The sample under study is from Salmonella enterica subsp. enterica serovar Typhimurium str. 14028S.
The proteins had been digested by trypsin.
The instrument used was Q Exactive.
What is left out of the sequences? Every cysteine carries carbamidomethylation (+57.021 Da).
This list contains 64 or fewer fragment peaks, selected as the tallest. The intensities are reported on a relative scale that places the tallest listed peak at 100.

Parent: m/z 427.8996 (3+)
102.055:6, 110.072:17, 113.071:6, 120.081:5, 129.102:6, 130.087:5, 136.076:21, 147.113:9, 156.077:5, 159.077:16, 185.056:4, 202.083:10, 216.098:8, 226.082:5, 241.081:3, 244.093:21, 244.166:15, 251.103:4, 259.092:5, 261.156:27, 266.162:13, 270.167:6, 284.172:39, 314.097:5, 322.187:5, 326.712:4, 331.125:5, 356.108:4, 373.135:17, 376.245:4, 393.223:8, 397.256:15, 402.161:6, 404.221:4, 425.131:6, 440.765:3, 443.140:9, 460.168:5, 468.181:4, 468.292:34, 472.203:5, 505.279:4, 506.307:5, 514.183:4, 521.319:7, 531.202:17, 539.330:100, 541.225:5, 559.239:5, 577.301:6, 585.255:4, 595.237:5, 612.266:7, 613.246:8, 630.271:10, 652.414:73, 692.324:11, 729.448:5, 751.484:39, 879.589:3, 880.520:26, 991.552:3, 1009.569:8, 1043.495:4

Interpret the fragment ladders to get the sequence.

The precursor m/z of 427.8996 at charge 3+ translates to a neutral mass of 1280.677 Da.

Reading from the C-terminal end, the y series starts at water plus a proton (19.018):
y1 147.113: +128.095 = K
y2 284.172: +137.059 = H
y3 397.256: +113.084 = L/I
y4 468.292: +71.036 = A
y5 539.330: +71.038 = A
y6 652.414: +113.084 = L/I
y7 751.484: +99.070 = V
y8 880.520: +129.036 = E
y9 1009.569: +129.049 = E
Interval from the last y ion to the full peptide (MH+): 272.12 = an unresolved gap

The b ladder begins at 1.007 (a proton) and is read from the N-terminus:
b2 159.077: +158.070 = tentatively A + S, or G + T, order unknown
b4 402.161: +243.084 = tentatively D + Q, or E + N, or G + W, order unknown
b5 531.202: +129.041 = E
b6 630.271: +99.069 = V

Between the cleavages of b 159.077 and y 1009.569, by the precursor mass: 114.05 = N

These singly charged ions give only part of the sequence: [158.070]NEEVLAALHK. L is written for L/I.

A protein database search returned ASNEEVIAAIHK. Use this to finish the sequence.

AS weighs 158.069, for the gap of 158.070.
Calculated mass 1280.672 Da; observed 1280.677 Da.

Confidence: 99%
Annotated peaks: 102.055 is Imm-E; 110.072 is Imm-H; 129.102 is y1-H2O; 130.087 is y1-NH3; 147.113 is y1; 159.077 is b2; 202.083 is int(SN); 216.098 is int(NE-CO); 226.082 is int(NE-H2O); 241.081 is int(EE-H2O); 244.093 is int(NE); 259.092 is int(EE); 266.162 is y2-H2O; 270.167 is y5(2+); 284.172 is y2; 322.187 is int(AIH); 326.712 is y6(2+); 331.125 is int(SNE); 373.135 is int(NEE); 376.245 is y7(2+); 393.223 is int(AAIH); 397.256 is y3; 402.161 is b4; 404.221 is y11(3+); 440.765 is y8(2+); 460.168 is int(SNEE); 468.292 is y4; 472.203 is int(NEEV); 514.183 is b5-NH3; 531.202 is b5; 539.330 is y5; 612.266 is b6-H2O; 613.246 is b6-NH3; 630.271 is b6; 652.414 is y6; 751.484 is y7; 880.520 is y8; 991.552 is y9-H2O; 1009.569 is y9